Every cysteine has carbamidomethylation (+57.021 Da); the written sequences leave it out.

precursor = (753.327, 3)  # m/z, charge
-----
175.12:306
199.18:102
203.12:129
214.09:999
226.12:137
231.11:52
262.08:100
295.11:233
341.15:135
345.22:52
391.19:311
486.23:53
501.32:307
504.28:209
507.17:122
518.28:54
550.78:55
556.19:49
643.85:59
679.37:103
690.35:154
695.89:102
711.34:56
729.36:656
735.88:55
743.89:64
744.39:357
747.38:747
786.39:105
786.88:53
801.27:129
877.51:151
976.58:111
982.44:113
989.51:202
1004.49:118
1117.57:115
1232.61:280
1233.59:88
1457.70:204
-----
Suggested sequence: FM(+15.99)CTMNPQDQK(+114.04)GWISER (good, 90%)
Formula: C94H144N28O31S3
Calculated monoisotopic mass: 2256.9714 Da
Intensity explained: 61%
Bonds covered: 12 of 16
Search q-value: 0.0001
From protein: E3 ubiquitin-protein ligase RNF213 (Rnf213, E9Q555)
Protein positions: 1286-1302
Taxon: Mus musculus
Measured neutral mass: 2256.959 Da
Order taken from the database: F1-M2, C3-T4, P7-Q8, S15-E16
Peak annotations: 175.12 (y(1)), 226.12 (PQ internal), 231.11 (b(2)-CH4SO), 262.08 (CT internal), 295.11 (b(2)), 341.15 (PQD internal), 391.19 (y(3)), 486.23 (DQK(+114.04) internal), 504.28 (y(4)), 507.17 (CTMN internal), 550.78 (y(8)-NH3++), 556.19 (b(4)), 690.35 (y(5)), 711.34 (PQDQK(+114.04) internal), 729.36 (y(11)++), 747.38 (y(6)), 786.39 (y(12)++), 801.27 (b(6)), 982.44 (y(15)++), 989.51 (y(7)), 1117.57 (y(8)), 1232.61 (y(9)), 1457.70 (y(11))

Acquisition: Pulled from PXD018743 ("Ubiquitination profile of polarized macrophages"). Source species: Mus musculus. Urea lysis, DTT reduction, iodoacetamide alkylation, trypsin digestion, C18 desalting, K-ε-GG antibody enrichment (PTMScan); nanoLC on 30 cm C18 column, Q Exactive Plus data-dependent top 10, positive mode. Experimental condition: material: macrophages; treatment: vehicle (PBS); extract: K-ε-GG ubiquitin remnant peptide enrichment. Proteins were digested with trypsin. MS/MS fragmentation: HCD.